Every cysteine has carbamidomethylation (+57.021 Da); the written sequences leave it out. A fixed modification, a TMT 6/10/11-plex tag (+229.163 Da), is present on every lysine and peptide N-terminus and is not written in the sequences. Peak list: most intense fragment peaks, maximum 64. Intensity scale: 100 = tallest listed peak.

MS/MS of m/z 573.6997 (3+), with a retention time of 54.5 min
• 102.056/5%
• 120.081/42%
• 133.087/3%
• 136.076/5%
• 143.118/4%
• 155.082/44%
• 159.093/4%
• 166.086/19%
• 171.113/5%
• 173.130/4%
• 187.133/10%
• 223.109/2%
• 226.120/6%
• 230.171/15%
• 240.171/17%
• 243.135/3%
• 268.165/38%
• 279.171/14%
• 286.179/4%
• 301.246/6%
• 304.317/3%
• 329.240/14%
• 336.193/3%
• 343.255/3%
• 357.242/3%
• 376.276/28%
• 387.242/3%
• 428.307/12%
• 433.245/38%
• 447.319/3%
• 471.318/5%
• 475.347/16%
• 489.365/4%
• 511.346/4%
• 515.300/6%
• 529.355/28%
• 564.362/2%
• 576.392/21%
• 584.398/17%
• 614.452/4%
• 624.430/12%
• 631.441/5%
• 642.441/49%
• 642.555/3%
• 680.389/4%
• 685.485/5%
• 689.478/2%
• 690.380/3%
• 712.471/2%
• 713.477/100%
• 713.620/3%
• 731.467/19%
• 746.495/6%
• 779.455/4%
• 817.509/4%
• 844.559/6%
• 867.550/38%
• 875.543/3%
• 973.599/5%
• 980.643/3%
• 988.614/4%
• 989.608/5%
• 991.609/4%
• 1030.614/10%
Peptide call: LGAIFLEGITVK (firm)
Modified residues: only the fixed ones; Chemical formula: C76[13C]8H141N15[15N]2O20; Precursor mass error: +1.4 ppm; Bond coverage: 10 of 11; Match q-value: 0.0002; Stretches of unproven order: G2-A3
Fragment matches: 102.056 imm. E; 120.081 imm. F; 230.171 intact tag; 343.255 b1+; 376.276 y1+; 471.318 b3+; 475.347 y2+; 576.392 y3+; 584.398 b4+; 689.478 y4+; 731.467 b5+; 746.495 y5+; 844.559 b6+; 875.543 y6+; 973.599 b7+; 988.614 y7+; 1030.614 b8+

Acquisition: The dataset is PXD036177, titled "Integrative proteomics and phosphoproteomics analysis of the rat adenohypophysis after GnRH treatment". The sample under study is from Rattus norvegicus. Sample conditions: material: adenohypophysis; multiplexed conditions: negative control and GnRH (gonadorelin) treated. Cleaved with trypsin. Tandem mass spectra were obtained on Q Exactive HF by means of HCD fragmentation.